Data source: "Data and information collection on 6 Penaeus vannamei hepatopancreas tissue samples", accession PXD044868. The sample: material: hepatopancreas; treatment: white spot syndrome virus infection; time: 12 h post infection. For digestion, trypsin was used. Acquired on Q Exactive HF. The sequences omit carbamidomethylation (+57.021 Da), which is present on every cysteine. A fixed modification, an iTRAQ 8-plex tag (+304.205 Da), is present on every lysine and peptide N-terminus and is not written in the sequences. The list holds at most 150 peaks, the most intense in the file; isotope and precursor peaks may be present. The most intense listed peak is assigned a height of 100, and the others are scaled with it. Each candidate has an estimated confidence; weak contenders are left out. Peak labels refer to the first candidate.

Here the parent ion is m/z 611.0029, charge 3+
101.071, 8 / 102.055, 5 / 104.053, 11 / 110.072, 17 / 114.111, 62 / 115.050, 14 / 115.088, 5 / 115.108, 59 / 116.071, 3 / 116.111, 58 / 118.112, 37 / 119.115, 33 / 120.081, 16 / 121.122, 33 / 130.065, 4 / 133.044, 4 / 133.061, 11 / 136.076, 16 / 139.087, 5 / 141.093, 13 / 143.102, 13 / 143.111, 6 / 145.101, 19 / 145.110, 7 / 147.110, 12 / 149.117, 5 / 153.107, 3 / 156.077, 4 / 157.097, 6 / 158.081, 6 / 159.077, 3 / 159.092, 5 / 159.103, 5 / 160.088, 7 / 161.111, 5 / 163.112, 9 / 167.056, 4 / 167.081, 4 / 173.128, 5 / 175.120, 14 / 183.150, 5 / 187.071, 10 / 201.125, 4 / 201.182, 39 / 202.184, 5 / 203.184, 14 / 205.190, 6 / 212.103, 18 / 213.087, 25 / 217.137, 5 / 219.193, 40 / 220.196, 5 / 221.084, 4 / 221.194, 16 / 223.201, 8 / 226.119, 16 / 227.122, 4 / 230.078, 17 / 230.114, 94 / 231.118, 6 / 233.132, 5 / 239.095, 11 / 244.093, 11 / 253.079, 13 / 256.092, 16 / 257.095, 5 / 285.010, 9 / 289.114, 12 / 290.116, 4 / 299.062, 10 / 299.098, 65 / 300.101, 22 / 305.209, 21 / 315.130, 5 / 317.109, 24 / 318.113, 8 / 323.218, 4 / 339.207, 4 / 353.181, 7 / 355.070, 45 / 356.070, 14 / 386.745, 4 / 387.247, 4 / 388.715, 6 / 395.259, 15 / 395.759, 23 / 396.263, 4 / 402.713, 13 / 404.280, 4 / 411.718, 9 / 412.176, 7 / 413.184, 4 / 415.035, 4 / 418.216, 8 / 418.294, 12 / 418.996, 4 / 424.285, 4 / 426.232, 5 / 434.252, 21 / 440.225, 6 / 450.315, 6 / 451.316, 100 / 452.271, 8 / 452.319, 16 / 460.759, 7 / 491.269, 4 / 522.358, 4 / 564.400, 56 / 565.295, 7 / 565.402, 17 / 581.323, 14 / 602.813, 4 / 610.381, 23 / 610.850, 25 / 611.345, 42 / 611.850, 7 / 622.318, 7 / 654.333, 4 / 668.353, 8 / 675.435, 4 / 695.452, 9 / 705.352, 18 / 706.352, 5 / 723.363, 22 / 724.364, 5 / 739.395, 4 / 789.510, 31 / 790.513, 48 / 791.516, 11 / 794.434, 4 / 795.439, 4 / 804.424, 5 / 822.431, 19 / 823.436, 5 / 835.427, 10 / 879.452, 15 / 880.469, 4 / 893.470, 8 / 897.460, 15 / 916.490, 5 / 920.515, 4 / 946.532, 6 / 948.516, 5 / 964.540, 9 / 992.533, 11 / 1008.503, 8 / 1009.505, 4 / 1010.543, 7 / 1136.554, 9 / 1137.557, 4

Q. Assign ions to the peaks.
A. 451.316: y1, 564.400: y2, 434.252: b1, 565.295: b2, 622.318: b3, 723.363: b4, 822.431: b5, 893.470: b6, 1008.503: b7, 1136.554: b8, 920.515: y5-H2O, 460.759: y5-H2O++, 992.533: y6-NH3, 705.352: b4-H2O, 804.424: b5-H2O, 794.434: a5, 290.116: int. MGT, 315.130: int. ADQ, 101.071: Imm-Q, 102.055: Imm-E, 104.053: Imm-M, 114.111: tag reporter, 115.108: tag reporter, 116.111: tag reporter, 118.112: tag reporter, 119.115: tag reporter, 121.122: tag reporter, 452.319: y1 M+1, 565.402: y2 M+1, 706.352: b4-H2O M+1, 724.364: b4 M+1, 795.439: a5 M+1, 823.436: b5 M+1, 1009.505: b7 M+1, 1137.557: b8 M+1

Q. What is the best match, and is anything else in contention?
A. EMGTVADQMIK
How sure: very high

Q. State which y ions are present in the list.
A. y1 and y2.

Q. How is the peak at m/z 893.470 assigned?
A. Assignment for m/z 893.470: b6, i.e. the first 6 residues (EMGTVA), charge 1+.

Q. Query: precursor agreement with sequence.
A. theoretical_mz=611.0020; error=+1.5 ppm.